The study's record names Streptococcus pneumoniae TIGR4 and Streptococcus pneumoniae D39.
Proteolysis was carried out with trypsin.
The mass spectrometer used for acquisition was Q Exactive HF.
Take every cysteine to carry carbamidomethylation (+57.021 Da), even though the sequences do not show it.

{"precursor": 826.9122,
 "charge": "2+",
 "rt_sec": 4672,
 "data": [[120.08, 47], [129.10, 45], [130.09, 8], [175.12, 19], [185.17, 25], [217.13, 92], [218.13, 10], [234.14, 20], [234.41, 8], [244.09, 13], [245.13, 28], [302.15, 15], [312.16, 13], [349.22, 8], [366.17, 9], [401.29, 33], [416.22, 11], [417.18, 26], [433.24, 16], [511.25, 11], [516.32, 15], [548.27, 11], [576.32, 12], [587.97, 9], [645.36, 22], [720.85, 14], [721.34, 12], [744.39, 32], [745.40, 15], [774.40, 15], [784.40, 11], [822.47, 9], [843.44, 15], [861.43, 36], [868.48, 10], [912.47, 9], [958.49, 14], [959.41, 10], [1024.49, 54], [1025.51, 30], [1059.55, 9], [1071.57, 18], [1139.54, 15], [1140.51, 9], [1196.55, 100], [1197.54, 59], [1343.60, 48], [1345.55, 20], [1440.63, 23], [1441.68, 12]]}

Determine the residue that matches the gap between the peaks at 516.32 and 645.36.
The two peaks differ by 129.04; this matches glutamate (E), residue mass 129.04.

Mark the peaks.
120.08: imm F | 175.12: y1 | 185.17: a2 | 302.15: internal PFG | 401.29: y3 | 516.32: y4 | 645.36: y5 | 720.85: y12²⁺ | 774.40: y6 | 861.43: y7 | 1024.49: y8 | 1139.54: y9 | 1196.55: y10 | 1343.60: y11

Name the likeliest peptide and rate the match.
VLPFGDYSEEDILR
Confidence: high
Also possible: none
Likely interfering peptide: KALEADGVQFPIHLDVPVDQASK [z=3] - 234.14: y2 | 433.24: y4 | 548.27: y5 | 744.39: y7 | 958.49: y9 | 1059.55: b10 | 1071.57: y10